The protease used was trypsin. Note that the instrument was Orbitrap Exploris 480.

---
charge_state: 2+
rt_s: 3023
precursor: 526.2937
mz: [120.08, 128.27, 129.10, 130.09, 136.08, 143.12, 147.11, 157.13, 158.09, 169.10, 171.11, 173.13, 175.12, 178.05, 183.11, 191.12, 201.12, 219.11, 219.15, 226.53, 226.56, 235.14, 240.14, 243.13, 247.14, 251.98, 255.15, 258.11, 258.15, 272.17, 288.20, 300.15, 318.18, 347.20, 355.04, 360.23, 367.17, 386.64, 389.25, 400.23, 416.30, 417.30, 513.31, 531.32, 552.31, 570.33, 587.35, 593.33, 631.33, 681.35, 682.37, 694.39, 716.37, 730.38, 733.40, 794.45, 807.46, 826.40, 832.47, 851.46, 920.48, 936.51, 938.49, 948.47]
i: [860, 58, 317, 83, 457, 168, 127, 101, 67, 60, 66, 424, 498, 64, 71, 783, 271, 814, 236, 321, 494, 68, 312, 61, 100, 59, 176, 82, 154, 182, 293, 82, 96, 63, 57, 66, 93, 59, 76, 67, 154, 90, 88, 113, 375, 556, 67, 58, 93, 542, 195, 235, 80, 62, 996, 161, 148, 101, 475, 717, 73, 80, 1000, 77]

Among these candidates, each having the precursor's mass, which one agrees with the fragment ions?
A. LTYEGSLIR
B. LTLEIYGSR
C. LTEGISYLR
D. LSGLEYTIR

D (LSGLEYTIR). The matched b and y ions number 3 for A, 3 for B, 3 for C and 10 for D.

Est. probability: 99%
Annotation: 136.08 (immonium Y), 158.09 (y1-NH3), 173.13 (a2), 175.12 (y1), 183.11 (b2-H2O), 201.12 (b2), 240.14 (b3-H2O), 258.15 (b3), 288.20 (y2), 300.15 (int GLE), 389.25 (y3), 552.31 (y4), 681.35 (y5), 794.45 (y6), 851.46 (y7), 920.48 (y8-H2O), 938.49 (y8)
Likely co-fragmented peptide: AFVYGLQPR (2+), giving 219.11 (b2), 272.17 (y2), 318.18 (b3), 400.23 (y3), 513.31 (y4), 570.33 (y5), 733.40 (y6), 832.47 (y7)